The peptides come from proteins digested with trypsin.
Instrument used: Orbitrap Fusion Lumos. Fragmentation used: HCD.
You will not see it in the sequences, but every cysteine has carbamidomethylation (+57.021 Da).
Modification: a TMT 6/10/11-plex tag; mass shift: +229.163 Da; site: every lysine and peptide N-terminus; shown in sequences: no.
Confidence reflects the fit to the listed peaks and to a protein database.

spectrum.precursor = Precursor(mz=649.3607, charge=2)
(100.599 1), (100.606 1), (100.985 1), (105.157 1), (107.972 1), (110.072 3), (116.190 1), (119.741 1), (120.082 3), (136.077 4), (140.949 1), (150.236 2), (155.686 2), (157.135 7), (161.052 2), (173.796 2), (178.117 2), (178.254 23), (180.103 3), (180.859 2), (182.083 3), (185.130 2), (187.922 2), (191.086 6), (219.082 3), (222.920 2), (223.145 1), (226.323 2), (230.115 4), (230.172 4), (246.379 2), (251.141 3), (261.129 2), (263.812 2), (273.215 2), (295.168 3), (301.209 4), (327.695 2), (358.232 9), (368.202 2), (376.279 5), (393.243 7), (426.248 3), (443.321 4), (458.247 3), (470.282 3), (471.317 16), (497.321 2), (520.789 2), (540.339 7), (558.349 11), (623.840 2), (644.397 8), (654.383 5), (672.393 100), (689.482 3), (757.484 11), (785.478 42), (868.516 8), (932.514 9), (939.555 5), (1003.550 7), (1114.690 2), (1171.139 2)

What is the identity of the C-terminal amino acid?
Tyrosine (Y).

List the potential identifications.
AGISNLM[Oxidation]AIY, probability 99%

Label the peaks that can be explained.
[(136.077, "immonium Y"), (157.135, "internal AI-CO"), (182.083, "y1"), (185.130, "internal AI"), (191.086, "internal M[Oxidation]A-CO"), (219.082, "internal M[Oxidation]A"), (230.172, "tag ion"), (261.129, "internal LM[Oxidation]"), (273.215, "a1"), (295.168, "y2"), (301.209, "b1"), (358.232, "b2"), (443.321, "a3"), (471.317, "b3"), (540.339, "b4-H2O"), (558.349, "b4"), (644.397, "a5"), (654.383, "b5-H2O"), (672.393, "b5"), (757.484, "a6"), (785.478, "b6"), (868.516, "b7-CH4SO"), (932.514, "b7"), (939.555, "b8-CH4SO"), (1003.550, "b8")]

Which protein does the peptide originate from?
Tryptophan--tRNA ligase (trpS, B8FS34), residues 239 to 248.

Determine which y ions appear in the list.
y1 and y2.

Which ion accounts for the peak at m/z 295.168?
Identity of m/z 295.168: y2 - the last 2 residues (IY), charge 1+.